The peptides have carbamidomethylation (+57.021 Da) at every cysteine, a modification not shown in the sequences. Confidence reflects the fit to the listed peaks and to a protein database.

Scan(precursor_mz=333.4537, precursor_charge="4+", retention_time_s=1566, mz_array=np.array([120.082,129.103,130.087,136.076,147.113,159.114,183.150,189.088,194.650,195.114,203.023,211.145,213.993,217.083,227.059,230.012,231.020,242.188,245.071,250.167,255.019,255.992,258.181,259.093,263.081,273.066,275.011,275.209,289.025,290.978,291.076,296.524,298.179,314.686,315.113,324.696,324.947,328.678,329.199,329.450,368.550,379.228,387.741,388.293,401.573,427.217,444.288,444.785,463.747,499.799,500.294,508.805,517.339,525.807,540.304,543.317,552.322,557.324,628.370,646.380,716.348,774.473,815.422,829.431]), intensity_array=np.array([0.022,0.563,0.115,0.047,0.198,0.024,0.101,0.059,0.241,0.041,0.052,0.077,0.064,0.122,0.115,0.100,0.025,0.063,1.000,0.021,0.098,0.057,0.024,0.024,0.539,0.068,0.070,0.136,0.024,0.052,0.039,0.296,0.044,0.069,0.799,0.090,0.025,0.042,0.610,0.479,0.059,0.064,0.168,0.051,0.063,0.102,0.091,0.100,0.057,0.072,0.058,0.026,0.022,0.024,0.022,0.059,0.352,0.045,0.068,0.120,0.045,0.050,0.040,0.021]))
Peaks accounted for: y1 +K (147.113), y2 +K (275.209), y3 +L (388.293), y3++ (194.650), y4 +E (517.339), y5 +E (646.380), y6 +K (774.473), y6++ (387.741), y7++ +L (444.288), y7+++ (296.524), y8++ +E (508.805), y9++ +S (552.322), y9+++ (368.550), y10+++ +V (401.573), y1-H2O (129.103), y1-NH3 (130.087), y2-NH3 (258.181), y4-H2O++ (250.167), y5-H2O (628.370), y5-H2O++ (314.686), y6-NH3++ (379.228), y8-H2O++ (499.799), y8-NH3++ (500.294), y9-H2O++ (543.317), b2-NH3 (211.145), b3-NH3 (298.179), b4-NH3 (427.217), b5-NH3 (540.304), b8-NH3++ (463.747), precursor-NH3++++ (329.199), SE-CO internal (189.088), SE internal (217.083), LK internal (242.188), EE internal (259.093), precursor-NH3++++ isotope (329.450), y7++ isotope (444.785)
Peptide candidates:
#1 KVSELKEELKK, firm
Chemical formula: C59H107N15O19
Calculated mass: 1329.7868 Da
Bond coverage: 10 of 10
Protein: Heterogeneous nuclear ribonucleoprotein U (HNRNPU, Q00839)
Precursor neutral mass: 1329.786 Da

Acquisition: Source organism: Homo sapiens. The fragments were produced by HCD.